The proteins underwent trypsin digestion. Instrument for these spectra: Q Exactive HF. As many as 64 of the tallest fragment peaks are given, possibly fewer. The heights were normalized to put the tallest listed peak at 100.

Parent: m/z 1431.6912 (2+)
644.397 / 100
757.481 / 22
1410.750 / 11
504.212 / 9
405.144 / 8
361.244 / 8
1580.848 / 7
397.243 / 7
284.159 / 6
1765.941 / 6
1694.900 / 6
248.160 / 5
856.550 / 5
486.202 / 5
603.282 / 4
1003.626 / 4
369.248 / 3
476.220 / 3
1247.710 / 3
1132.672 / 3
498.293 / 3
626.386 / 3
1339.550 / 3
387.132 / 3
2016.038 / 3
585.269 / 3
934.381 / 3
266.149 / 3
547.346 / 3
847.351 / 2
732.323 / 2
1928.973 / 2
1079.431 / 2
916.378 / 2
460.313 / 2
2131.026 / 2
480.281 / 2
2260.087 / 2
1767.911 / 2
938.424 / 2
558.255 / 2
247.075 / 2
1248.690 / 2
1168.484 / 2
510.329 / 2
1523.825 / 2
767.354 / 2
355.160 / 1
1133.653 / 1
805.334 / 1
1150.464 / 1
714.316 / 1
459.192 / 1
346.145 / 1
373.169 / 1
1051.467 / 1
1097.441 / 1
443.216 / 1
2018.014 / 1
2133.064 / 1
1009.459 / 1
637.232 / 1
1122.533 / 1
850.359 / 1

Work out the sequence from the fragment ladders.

Given a precursor m/z of 1431.6912 and a charge of 2+, the neutral mass equals 2861.368 Da.

y series | from C-terminus | start H2O + H+ (19.018):
y2 248.160: +229.142 = a gap that could be K + T
y3 361.244: +113.084 = L/I
y4 460.313: +99.069 = V
y5 547.346: +87.033 = S
y6 644.397: +97.051 = P
y7 757.481: +113.084 = L/I
y8 856.550: +99.069 = V
y9 1003.626: +147.076 = F
y10 1132.672: +129.046 = E
y12 1410.750: +278.078 = a gap that could be D + Y, or M + M(+15.99)
y13 1523.825: +113.075 = L/I
y14 1580.848: +57.023 = G
y15 1694.900: +114.052 = N
y16 1765.941: +71.041 = A
y18 2016.038: +250.097 = a gap that could be S + Y
MH+ exceeds the last y ion by 846.34, corresponding to a gap, left open

Start at 1.007 (a proton) and follow the b series from the N-terminus:
b? 405.144: +404.137 = a gap, left open
b? 504.212: +99.068 = V
b? 603.282: +99.070 = V
b? 732.323: +129.041 = E
b? 847.351: +115.028 = D
b? 934.381: +87.030 = S
b? 1097.441: +163.060 = Y
b? 1168.484: +71.043 = A
b? 1339.550: +171.066 = a gap that could be G + N

Partial sequence: {404.137}VVEDSYANGL{278.078}EFVLPSVL{229.142}. L = Leu or Ile.

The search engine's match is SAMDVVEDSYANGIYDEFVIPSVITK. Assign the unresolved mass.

SAMD weighs 404.137, for the gap of 404.137.
YD weighs 278.090, for the gap of 278.078.
TK weighs 229.143, for the gap of 229.142.
Calculated mass 2861.368 Da; observed 2861.368 Da.

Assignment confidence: almost certain
Ions assigned: int(MD) (247.075), y2 (248.160), int(PSV-H2O) (266.149), int(PSV) (284.159), int(MDV) (346.145), y3 (361.244), b4-H2O (387.132), int(VIPS) (397.243), b4 (405.144), int(DVVE) (443.216), y4 (460.313), a5 (476.220), b5-H2O (486.202), int(PSVIT) (498.293), b5 (504.212), y5 (547.346), b6-H2O (585.269), b6 (603.282), y6-H2O (626.386), y6 (644.397), b7-H2O (714.316), b7 (732.323), y7 (757.481), b8 (847.351), y8 (856.550), b9-H2O (916.378), b9 (934.381), y9 (1003.626), b10-H2O (1079.431), b10 (1097.441), y10 (1132.672), b11-H2O (1150.464), b11 (1168.484), b13 (1339.550), y12 (1410.750), y13 (1523.825), y14 (1580.848), y15 (1694.900), y16 (1765.941), y17 (1928.973), y18 (2016.038), y20 (2260.087)